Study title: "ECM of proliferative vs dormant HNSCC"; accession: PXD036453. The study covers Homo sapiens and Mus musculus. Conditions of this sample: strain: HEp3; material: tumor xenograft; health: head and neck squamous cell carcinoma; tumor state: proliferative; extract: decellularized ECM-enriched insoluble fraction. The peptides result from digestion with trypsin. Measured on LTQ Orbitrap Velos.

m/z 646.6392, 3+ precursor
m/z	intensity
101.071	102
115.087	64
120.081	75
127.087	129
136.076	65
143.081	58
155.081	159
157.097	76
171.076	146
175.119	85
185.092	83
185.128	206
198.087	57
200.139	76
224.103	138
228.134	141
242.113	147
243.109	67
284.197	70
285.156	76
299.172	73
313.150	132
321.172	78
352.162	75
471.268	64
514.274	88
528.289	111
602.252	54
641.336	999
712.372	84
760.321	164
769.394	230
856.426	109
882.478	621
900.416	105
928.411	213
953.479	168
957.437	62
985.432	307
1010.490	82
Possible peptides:
* SGDRGETGPAGPSGAP(+15.99)GPAGAR, high, 90%
Molecular formula: C77H124N28O31; Calculated monoisotopic mass: 1936.8987 Da; Bond coverage: 11 of 21; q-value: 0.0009; Protein: Collagen alpha-1(III) chain (Col3a1, P08121); Protein positions: 1060-1081; Taxon: Mus musculus; Residues the ladder does not order: S1-E6, T7-G8, P9-A10, P18-A21
Explained peaks:
* 175.119 = y(1)
* 471.268 = y(5)
* 528.289 = y(6)
* 641.336 = y(7)
* 321.172 = y(7)++
* 712.372 = y(8)
* 769.394 = y(9)
* 856.426 = y(10)
* 953.479 = y(11)
* 602.252 = b(6)
* 760.321 = b(8)
* 928.411 = b(10)
* 985.432 = b(11)
* 900.416 = a(10)
* 957.437 = a(11)
* 127.087 = int. GP-CO
* 143.081 = int. P(+15.99)G-CO
* 155.081 = int. GP
* 157.097 = int. PS-CO
* 171.076 = int. P(+15.99)G
* 185.092 = int. PS
* 224.103 = int. GPS-H2O
* 242.113 = int. GPS
* 313.150 = int. AGPS